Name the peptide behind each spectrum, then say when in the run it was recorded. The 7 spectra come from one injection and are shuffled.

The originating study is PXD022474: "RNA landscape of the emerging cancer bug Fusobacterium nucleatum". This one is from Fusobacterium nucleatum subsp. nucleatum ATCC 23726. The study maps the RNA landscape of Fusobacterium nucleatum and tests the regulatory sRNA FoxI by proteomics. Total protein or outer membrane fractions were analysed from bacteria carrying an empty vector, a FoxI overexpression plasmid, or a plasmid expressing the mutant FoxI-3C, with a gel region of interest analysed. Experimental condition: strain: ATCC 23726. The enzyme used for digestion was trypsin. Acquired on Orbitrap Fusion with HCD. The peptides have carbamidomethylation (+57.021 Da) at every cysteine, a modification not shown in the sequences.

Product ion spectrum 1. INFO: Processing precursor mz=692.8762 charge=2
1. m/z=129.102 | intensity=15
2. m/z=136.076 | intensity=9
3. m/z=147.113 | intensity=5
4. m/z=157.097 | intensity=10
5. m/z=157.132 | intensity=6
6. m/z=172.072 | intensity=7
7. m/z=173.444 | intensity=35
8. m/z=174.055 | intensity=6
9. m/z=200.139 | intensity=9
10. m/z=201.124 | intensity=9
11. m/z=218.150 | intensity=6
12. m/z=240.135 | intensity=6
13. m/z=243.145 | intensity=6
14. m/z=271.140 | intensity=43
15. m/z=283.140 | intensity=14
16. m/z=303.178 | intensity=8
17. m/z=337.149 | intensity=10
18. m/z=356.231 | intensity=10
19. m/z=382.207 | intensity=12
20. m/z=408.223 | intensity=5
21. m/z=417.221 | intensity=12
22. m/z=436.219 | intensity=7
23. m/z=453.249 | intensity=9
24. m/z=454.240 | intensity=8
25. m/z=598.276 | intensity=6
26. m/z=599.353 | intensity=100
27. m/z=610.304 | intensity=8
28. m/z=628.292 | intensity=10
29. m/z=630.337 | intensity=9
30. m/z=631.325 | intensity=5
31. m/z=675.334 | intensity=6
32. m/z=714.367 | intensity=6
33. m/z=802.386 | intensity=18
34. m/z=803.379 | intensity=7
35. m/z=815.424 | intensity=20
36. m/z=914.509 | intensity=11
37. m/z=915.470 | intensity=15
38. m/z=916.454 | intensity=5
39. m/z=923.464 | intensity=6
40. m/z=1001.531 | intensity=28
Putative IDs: {"VGNLSVTDPGQVAK": 0.99}
Ions assigned:
y(6): 599.353
b(3): 271.140
y(10): 1001.531
y(8): 815.424
a(2): 129.102
internal PGQ: 283.140
internal PGQV: 382.207
y(9): 914.509
b(2): 157.097
y(2)-NH3: 201.124
y(2)-H2O: 200.139
b(5)-H2O: 453.249
internal GN: 172.072
b(10)-NH3: 923.464
y(7): 714.367
y(2): 218.150
a(3): 243.145
y(1): 147.113
y(8) 2+: 408.223
RT (min): 24.2

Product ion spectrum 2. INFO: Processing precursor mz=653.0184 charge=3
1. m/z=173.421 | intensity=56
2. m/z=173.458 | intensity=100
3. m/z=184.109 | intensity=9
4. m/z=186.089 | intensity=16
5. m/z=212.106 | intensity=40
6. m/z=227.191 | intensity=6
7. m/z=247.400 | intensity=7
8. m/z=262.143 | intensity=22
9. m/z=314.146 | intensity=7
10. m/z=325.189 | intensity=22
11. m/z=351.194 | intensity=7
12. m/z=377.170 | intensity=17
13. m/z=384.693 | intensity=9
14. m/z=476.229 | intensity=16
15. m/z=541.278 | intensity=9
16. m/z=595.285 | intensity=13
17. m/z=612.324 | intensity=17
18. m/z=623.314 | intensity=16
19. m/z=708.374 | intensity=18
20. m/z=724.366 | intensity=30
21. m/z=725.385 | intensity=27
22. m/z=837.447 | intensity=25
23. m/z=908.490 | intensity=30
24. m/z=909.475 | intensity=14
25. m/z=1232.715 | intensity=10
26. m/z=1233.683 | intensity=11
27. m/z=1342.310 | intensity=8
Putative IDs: {"ANLNQAIPNIALTFVDDK": 0.99}
Ions assigned:
y(6): 724.366
y(8): 908.490
b(7): 725.385
y(7): 837.447
y(2): 262.143
internal IPN: 325.189
b(7)-NH3: 708.374
b(6): 612.324
y(3): 377.170
b(2): 186.089
y(4): 476.229
y(5): 623.314
b(6)-NH3: 595.285
b(12): 1233.683
b(5): 541.278
internal NQA: 314.146
RT (min): 36.5

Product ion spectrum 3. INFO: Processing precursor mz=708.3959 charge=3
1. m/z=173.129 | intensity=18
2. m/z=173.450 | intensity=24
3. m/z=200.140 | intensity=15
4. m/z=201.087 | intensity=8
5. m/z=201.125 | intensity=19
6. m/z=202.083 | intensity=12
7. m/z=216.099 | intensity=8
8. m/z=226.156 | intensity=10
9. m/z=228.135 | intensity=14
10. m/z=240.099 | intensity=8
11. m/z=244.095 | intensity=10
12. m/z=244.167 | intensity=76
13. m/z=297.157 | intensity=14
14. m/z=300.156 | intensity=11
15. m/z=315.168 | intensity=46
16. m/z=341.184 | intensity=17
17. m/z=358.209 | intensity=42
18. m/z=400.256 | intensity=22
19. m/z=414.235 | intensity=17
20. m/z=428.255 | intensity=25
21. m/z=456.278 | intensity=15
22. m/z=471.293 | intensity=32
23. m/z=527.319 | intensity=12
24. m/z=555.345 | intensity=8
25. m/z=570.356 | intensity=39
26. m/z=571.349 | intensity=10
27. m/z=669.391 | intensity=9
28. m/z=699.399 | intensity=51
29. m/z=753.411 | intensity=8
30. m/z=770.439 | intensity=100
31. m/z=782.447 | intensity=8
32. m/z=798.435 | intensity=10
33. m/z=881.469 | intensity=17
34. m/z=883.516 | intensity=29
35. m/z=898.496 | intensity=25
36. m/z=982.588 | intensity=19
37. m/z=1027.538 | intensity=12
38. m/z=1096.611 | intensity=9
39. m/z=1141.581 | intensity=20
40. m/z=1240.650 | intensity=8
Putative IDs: {"ISNIVKDLVNEQAEVLNPK": 0.99}
Ions assigned:
b(7): 770.439
y(2): 244.167
y(6): 699.399
b(3): 315.168
y(3): 358.209
y(5): 570.356
y(4): 471.293
b(8): 883.516
b(4): 428.255
y(8): 898.496
a(4): 400.256
y(10): 1141.581
b(9): 982.588
b(2): 201.125
a(2): 173.129
y(8)-NH3: 881.469
y(3)-NH3: 341.184
internal SNIV: 414.235
internal IVKD: 456.278
internal NI-CO: 200.140
internal NI: 228.135
b(3)-H2O: 297.157
y(9): 1027.538
b(5): 527.319
internal SN: 202.083
internal AEV: 300.156
internal NE: 244.095
y(2)-H2O: 226.156
y(11): 1240.650
internal NE-CO: 216.099
b(7)-NH3: 753.411
internal AE: 201.087
RT (min): 32.5

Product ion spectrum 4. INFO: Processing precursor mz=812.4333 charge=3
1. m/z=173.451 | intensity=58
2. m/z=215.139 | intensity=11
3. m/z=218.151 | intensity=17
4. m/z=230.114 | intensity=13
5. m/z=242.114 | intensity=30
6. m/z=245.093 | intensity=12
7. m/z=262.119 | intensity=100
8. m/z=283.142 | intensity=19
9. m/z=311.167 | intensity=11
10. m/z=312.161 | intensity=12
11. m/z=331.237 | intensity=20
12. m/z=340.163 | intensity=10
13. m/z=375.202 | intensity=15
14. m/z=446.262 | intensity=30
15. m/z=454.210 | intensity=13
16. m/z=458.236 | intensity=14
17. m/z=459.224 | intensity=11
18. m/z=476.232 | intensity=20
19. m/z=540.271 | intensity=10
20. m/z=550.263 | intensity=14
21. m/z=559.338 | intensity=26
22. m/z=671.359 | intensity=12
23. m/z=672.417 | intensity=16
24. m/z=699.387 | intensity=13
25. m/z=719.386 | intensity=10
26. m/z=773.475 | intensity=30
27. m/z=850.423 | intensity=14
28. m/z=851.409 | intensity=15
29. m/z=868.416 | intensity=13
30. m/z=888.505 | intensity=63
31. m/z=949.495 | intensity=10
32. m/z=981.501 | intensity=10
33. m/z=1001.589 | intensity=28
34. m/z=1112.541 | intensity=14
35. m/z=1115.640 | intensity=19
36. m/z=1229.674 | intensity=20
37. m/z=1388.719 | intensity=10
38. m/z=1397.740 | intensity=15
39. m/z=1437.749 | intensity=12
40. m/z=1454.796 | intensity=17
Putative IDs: {"FNITYTGAIGPANNLDTLLDLAK": 0.99}
Ions assigned:
b(2): 262.119
y(8): 888.505
y(4): 446.262
y(7): 773.475
y(9): 1001.589
y(5): 559.338
y(11): 1229.674
y(3): 331.237
y(10): 1115.640
internal PAN: 283.142
y(2): 218.151
y(14): 1454.796
y(6): 672.417
b(3): 375.202
y(13): 1397.740
b(8)-NH3: 851.409
b(4)-H2O: 458.236
b(8)-H2O: 850.423
b(8): 868.416
y(13) 2+: 699.387
internal TGA: 230.114
b(2)-NH3: 245.093
y(14)-NH3: 1437.749
b(4)-NH3: 459.224
internal IT: 215.139
internal GPAN: 340.163
y(14)-NH3 2+: 719.386
b(9): 981.501
RT (min): 38.7

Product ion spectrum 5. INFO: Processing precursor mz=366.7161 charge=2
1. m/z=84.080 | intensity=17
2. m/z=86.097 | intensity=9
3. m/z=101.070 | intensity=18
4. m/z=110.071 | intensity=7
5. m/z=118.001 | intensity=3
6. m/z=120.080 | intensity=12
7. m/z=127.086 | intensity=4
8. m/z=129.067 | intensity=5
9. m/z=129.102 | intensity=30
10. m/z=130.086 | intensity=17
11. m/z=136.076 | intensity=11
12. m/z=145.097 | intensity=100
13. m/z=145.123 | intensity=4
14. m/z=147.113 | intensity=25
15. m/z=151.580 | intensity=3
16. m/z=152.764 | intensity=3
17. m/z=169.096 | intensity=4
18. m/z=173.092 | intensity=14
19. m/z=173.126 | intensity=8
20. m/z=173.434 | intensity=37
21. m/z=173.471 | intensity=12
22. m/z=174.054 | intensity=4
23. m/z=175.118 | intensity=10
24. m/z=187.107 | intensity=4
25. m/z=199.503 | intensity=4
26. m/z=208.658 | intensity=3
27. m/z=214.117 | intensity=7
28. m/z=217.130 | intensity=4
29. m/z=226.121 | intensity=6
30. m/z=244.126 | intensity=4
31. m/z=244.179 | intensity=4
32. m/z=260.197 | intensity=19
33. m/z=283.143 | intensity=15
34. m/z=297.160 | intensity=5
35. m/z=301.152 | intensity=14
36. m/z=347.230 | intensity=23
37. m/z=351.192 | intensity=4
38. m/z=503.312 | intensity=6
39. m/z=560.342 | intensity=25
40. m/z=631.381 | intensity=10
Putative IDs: {"TAGGVSLK": 0.99}
Ions assigned:
a(2): 145.097
y(1)-H2O: 129.102
y(1): 147.113
y(6): 560.342
y(3): 347.230
y(2): 260.197
internal AG-CO: 101.070
y(1)-NH3: 130.086
imm(K-NH3): 84.080
b(2): 173.092
internal GGVS: 301.152
y(7): 631.381
imm(L/I): 86.097
internal GGV: 214.117
y(5): 503.312
internal AG: 129.067
internal VS: 187.107
internal VS-H2O: 169.096
RT (min): 19.5

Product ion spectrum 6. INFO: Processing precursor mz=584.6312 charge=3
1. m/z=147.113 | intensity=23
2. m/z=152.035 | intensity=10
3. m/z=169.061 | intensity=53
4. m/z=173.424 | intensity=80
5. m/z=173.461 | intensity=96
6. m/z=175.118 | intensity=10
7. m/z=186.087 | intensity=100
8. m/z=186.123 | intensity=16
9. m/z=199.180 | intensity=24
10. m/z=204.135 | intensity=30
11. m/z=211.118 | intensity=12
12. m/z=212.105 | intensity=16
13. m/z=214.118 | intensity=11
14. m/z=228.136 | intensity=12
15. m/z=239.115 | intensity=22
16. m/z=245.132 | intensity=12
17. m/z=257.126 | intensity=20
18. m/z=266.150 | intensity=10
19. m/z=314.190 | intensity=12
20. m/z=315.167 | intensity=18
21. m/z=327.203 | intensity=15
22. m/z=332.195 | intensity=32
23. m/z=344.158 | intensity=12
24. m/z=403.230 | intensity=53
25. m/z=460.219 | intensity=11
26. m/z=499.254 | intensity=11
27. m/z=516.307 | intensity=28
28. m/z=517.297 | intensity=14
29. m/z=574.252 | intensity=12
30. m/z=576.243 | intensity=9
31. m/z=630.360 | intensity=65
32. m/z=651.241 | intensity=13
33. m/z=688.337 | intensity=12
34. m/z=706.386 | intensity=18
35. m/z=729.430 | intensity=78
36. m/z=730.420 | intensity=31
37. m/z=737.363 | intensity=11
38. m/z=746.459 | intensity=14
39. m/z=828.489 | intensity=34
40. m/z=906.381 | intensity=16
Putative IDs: {"GQASATFNM(ox)VVNLAQGK": 0.99}
Ions assigned:
b(2): 186.087
y(7): 729.430
y(6): 630.360
b(2)-NH3: 169.061
y(4): 403.230
y(8): 828.489
y(3): 332.195
y(2): 204.135
y(5): 516.307
y(1): 147.113
b(3)-H2O: 239.115
b(3): 257.126
y(3)-NH3: 315.167
y(2)-H2O: 186.123
b(9)-H2O: 906.381
internal VNL: 327.203
b(4): 344.158
internal NL: 228.136
internal VN: 214.118
RT (min): 30.8

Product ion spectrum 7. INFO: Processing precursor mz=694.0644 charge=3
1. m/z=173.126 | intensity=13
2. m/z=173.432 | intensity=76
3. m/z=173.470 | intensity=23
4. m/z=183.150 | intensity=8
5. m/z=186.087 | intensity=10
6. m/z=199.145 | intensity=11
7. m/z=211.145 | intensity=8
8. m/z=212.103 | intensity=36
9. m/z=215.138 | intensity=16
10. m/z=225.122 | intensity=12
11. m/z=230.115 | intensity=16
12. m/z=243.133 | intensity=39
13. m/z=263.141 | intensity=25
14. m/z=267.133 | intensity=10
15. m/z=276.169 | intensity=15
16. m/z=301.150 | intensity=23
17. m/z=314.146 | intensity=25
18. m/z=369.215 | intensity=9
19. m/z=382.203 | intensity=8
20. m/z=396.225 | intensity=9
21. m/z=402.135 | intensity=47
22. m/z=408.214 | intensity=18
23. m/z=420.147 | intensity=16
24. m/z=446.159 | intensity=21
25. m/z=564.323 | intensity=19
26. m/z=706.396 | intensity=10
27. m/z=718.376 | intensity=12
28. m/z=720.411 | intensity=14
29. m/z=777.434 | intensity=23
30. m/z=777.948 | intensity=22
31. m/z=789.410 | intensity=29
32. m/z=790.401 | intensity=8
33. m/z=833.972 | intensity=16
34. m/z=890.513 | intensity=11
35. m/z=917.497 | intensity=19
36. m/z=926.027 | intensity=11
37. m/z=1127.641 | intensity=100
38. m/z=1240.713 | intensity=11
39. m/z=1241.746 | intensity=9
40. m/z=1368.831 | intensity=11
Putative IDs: {"GTAALLNAGALPIKAEIAETR": 0.99}
Ions assigned:
y(10): 1127.641
internal EI: 243.133
b(3)-H2O: 212.103
y(7): 789.410
internal NAGA: 314.146
y(15) 2+: 777.434
b(4): 301.150
y(10) 2+: 564.323
y(8): 917.497
y(16) 2+: 833.972
b(3): 230.115
internal EI-CO: 215.138
y(2): 276.169
y(14) 2+: 720.411
internal EI-H2O: 225.122
y(6): 718.376
y(11): 1240.713
y(18) 2+: 926.027
y(17) 2+: 890.513
internal NA: 186.087
b(5)-H2O: 396.225
internal LP: 211.145
internal LP-CO: 183.150
RT (min): 31.1